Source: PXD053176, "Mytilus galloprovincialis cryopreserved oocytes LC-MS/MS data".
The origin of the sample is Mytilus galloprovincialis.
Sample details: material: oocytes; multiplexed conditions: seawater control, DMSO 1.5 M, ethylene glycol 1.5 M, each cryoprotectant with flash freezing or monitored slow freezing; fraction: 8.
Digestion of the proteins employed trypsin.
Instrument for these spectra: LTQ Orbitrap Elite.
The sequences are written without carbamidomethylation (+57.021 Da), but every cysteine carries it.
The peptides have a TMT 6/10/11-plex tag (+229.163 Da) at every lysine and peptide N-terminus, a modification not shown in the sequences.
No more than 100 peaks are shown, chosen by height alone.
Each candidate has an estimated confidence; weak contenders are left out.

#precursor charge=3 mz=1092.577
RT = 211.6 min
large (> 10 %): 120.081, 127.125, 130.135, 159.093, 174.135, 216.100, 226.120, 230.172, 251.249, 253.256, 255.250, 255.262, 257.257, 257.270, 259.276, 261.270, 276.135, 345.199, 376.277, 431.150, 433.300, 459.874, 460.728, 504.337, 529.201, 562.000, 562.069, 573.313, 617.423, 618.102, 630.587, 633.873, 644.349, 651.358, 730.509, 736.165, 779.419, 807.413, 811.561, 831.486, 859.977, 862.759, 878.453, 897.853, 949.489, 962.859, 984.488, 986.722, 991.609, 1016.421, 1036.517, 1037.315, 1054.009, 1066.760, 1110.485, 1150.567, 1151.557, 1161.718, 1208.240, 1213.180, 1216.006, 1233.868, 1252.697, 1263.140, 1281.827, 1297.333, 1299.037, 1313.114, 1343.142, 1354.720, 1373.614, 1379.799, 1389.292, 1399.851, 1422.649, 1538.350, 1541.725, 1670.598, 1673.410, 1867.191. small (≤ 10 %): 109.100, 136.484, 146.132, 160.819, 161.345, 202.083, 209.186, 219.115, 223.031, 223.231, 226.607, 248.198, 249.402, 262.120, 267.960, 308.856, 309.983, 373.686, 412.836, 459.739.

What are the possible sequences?
DIDAYAASNSGQTSSQFAAGLFNLLAGK (confidence 0.99)

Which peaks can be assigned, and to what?
120.081 [F immonium]; 127.125 [reporter]; 130.135 [reporter]; 230.172 [whole tag]; 345.199 [b1+]; 376.277 [y1+]; 433.300 [y2+]; 504.337 [y3+]; 573.313 [b3+]; 617.423 [y4+]; 644.349 [b4+]; 730.509 [y5+]; 779.419 [a5+]; 807.413 [b5+]; 878.453 [b6+]; 949.489 [b7+]; 991.609 [y7+]; 1036.517 [b8+]; 1150.567 [b9+]; 1161.718 [y9+]

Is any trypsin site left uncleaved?
Zero.

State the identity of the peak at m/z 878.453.
m/z 878.453 is labelled b6+, which refers to the first 6 residues (DIDAYA), charge 1+.

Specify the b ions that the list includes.
b1, b3, b4, b5, b6, b7, b8 and b9.